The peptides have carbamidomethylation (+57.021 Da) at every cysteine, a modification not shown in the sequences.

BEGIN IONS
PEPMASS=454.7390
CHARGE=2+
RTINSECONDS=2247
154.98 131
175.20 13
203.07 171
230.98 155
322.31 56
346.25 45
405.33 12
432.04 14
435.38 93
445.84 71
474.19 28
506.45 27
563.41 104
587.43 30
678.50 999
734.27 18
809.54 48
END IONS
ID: VMDGALFR
Certainty: 0.99
Modifications: none
Elemental formula: C40H65N11O11S
Calculated mass: 907.4586 Da
Mass error: +5.4 ppm
Order not fixed by the main ion series: none
Peak assignments: 175.20 -> y1, 322.31 -> y2, 435.38 -> y3, 506.45 -> y4, 563.41 -> y5, 678.50 -> y6, 809.54 -> y7, 346.25 -> b3, 474.19 -> b5, 587.43 -> b6, 203.07 -> a2, 445.84 -> parent-H2O^2

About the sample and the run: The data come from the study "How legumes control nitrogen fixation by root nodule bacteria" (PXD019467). Sample origin: Rhizobium johnstonii 3841. Recorded for this sample: strain: 3841; material: bacterial cells (nodule bacteroids mixed with free-living cells); mix: unlabelled pea nodule bacteroids vs 15N-labelled free-living cells (AMS with succinate). The digestion used trypsin. The peptide ions were fragmented by CID; the mass spectrometer was LTQ Orbitrap. Fragment masses are of low resolution, good to about 0.5 m/z.